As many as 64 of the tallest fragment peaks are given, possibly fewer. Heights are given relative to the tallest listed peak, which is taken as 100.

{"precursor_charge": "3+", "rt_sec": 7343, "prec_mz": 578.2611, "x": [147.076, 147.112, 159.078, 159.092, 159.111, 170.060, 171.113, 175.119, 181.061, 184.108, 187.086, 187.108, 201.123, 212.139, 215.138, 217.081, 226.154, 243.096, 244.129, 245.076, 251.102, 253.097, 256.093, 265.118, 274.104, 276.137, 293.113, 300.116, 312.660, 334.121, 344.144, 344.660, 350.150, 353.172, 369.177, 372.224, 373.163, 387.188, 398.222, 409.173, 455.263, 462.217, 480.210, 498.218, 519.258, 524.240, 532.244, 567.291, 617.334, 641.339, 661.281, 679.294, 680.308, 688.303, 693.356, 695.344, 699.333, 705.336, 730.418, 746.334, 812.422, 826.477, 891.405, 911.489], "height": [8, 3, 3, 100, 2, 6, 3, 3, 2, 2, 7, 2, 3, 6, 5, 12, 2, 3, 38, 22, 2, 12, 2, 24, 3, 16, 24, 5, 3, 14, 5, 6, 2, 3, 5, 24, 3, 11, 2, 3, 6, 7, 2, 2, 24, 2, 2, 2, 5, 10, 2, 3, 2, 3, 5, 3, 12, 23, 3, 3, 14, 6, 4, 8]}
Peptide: YEIGTDYWWM[+15.9949]KPQ
Confidence: near certain, 99%
Modifications: oxidation on M10
Chemical formula: C82H109N17O23S
Precursor error: +0.7 ppm
Share of listed intensity explained: 68%
Backbone bonds with an ion: 8 of 12
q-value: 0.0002
Protein match: Peptide ABC transporter substrate-binding protein (B9G79_16565, A0A1Z3NDN3)
Protein positions: 476-488
Observed mass: 1731.761 Da
Stretches of unproven order: Y1-E2, I3-D6
Fragment annotation:
| m/z | ion |
|---|---|
| 147.076 | y1 +Q |
| 244.129 | y2 +P |
| 372.224 | y3 +K |
| 519.258 | y4 +M[+15.9949] |
| 705.336 | y5 +W |
| 353.172 | y5^2+ |
| 891.405 | y6 +W |
| 293.113 | b2 +YE |
| 679.294 | b6 |
| 455.263 | y4-64 |
| 641.339 | y5-64 |
| 688.303 | y5-17 |
| 344.660 | y5-17^2+ |
| 661.281 | b6-18 |
| 265.118 | a2 |
| 171.113 | internal IG |
| 217.081 | internal TD |
| 226.154 | internal KP |
| 256.093 | internal GTD-18 |
| 274.104 | internal GTD |
| 276.137 | internal M[+15.9949]K |
| 334.121 | internal WM[+15.9949] |
| 350.150 | internal YW |
| 373.163 | internal WW |
| 387.188 | internal IGTD |
| 462.217 | internal WM[+15.9949]K |
| 159.092 | immonium W |

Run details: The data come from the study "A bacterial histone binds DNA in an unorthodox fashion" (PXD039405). Recorded for this sample: organism: Bdellovibrio bacteriovorus; material: cells; extract: whole cell extract; method: Q Exactive, HCD, 120 min gradient. Protein cleavage by trypsin. Note that fragmentation was by HCD.